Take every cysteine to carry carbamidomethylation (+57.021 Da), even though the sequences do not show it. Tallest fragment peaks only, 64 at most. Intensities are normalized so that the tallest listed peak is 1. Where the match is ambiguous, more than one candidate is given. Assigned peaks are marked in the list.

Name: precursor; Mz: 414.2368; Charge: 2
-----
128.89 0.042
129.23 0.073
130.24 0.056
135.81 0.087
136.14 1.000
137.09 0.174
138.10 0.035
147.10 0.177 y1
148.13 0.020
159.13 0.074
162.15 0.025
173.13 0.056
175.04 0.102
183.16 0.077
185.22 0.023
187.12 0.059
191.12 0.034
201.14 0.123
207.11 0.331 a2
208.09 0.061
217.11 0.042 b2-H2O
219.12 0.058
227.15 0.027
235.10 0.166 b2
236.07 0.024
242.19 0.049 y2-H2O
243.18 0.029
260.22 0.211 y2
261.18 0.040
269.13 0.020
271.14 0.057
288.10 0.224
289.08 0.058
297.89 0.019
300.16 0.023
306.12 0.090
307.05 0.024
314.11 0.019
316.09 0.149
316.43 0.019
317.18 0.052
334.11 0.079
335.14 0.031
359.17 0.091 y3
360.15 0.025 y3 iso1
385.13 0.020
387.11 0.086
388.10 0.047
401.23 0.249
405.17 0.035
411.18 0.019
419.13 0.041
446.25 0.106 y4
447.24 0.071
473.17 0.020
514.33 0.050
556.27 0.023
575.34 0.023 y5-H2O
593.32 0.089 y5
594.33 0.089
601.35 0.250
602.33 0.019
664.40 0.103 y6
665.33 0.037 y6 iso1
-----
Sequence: YAFSVLK
P(correct): 0.90
Other contenders: FSVAYLK, 0.05
The evidence is split between these peptides.
Modified residues: none; Molecular formula: C41H62N8O10; Monoisotopic mass: 826.4589 Da; Mass error: +0.2 ppm; Organism: Trichodesmium erythraeum; Precursor neutral mass: 826.459 Da; Stretches of unproven order: none

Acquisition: Derived from Trichodesmium erythraeum IMS101. Sample conditions: strain: IMS101. Proteolytic enzyme: trypsin. What were the spectra measured on? Orbitrap Fusion. MS2 resolution: low (0.5 m/z tolerance).